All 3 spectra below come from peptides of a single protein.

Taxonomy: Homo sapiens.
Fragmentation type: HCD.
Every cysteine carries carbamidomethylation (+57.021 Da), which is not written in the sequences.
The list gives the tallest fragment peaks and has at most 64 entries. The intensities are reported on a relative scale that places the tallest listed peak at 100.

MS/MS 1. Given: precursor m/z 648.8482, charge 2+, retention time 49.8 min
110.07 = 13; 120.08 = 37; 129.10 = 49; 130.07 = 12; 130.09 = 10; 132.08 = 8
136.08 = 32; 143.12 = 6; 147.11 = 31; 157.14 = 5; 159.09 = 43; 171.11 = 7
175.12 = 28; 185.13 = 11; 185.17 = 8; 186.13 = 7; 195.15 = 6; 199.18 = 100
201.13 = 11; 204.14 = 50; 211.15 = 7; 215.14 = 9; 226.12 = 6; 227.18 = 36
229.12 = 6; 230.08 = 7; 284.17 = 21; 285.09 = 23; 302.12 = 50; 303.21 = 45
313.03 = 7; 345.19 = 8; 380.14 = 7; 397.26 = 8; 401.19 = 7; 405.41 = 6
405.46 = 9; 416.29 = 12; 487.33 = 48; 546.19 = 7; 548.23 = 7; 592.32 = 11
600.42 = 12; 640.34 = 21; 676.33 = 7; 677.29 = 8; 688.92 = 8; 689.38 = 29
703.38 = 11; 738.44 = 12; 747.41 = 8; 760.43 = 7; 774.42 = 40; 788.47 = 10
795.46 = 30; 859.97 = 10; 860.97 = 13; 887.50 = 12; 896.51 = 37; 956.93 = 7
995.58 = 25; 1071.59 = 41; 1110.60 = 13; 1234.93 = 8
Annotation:
y1 +K	147.11
y2 +H	284.17
y3 +L	397.26
y6 +PML	738.44
y7 +G	795.46
y8 +T	896.51
y9 +V	995.58
y10 +D	1110.60
b2 +WD	302.12
y1-H2O	129.10
y1-NH3	130.09
imm H	110.07
imm W	159.09
What it could be: {"WDVTGPMLLHK": "99%"}

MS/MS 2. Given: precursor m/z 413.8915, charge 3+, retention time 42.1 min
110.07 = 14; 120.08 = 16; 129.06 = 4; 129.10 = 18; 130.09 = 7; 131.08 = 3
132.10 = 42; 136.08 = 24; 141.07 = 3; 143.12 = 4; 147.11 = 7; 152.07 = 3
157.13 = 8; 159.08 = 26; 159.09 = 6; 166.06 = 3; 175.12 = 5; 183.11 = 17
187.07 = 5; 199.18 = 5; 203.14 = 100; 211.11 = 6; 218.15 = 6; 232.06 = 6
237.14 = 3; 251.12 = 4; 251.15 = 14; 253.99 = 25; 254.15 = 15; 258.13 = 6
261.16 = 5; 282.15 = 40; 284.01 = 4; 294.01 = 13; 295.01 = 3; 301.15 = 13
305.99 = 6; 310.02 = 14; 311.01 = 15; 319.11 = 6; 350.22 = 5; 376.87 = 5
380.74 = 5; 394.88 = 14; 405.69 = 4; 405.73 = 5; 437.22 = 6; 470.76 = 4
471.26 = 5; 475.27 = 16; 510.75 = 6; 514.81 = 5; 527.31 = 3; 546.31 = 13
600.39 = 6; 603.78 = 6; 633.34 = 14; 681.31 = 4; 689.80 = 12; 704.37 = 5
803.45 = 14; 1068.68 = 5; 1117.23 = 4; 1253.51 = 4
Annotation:
y1 +K	147.11
y2 +A	218.15
y4 +AW	475.27
y5 +A	546.31
y6 +S	633.34
y7 +A	704.37
y8 +V	803.45
y9++ +H	470.76
y10++ +L	527.31
b2 +DA	187.07
b4 +LH	437.22
y1-H2O	129.10
y1-NH3	130.09
b3-H2O	282.15
a2	159.08
internal LHV	350.22
imm H	110.07
imm W	159.09
y9++ isotope	471.26
What it could be: {"DALHVASAAWAK": "99%"}

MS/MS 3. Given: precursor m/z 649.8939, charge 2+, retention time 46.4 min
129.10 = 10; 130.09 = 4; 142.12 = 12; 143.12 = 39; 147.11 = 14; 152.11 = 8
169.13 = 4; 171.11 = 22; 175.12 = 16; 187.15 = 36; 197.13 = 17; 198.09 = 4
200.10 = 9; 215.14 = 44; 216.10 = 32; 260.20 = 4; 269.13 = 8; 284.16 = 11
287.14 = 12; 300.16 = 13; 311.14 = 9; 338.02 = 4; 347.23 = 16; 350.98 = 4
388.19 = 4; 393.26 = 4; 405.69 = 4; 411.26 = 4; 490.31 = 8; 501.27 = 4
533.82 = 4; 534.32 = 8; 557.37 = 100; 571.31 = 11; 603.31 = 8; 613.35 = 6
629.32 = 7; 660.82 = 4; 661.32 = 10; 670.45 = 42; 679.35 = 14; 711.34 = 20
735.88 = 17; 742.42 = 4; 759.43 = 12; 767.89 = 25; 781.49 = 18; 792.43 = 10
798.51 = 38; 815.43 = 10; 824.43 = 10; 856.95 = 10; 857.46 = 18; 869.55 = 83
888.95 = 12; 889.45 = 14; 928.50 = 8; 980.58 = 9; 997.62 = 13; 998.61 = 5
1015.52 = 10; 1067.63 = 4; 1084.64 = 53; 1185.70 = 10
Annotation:
y1 +K	147.11
y2 +L	260.20
y3 +S	347.23
y5 +PL	557.37
y6 +L	670.45
y7 +Q	798.51
y8 +A	869.55
y10 +SQ	1084.64
y11 +T	1185.70
b2 +LT	215.14
b5 +SQA	501.27
b6 +Q	629.32
b7 +L	742.42
y1-H2O	129.10
y1-NH3	130.09
y7-NH3	781.49
y9-NH3	980.58
y9-H2O++	490.31
y10-NH3	1067.63
y10-H2O++	533.82
b2-H2O	197.13
b3-H2O	284.16
a2	187.15
internal SQ-H2O	198.09
internal QA	200.10
internal SQ	216.10
internal SQA-H2O	269.13
internal SQA	287.14
internal TSQA	388.19
internal LPLS	411.26
What it could be: {"LTSQAQLPLSLK": "99%"}

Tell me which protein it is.
Tigger transposable element-derived protein 3 (TIGD3, Q6B0B8).

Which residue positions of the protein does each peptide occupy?
WDVTGPMLLHK (95-105), LTSQAQLPLSLK (154-165), DALHVASAAWAK (339-350).

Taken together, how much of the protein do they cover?
A total of 35 of 471 residues (7%).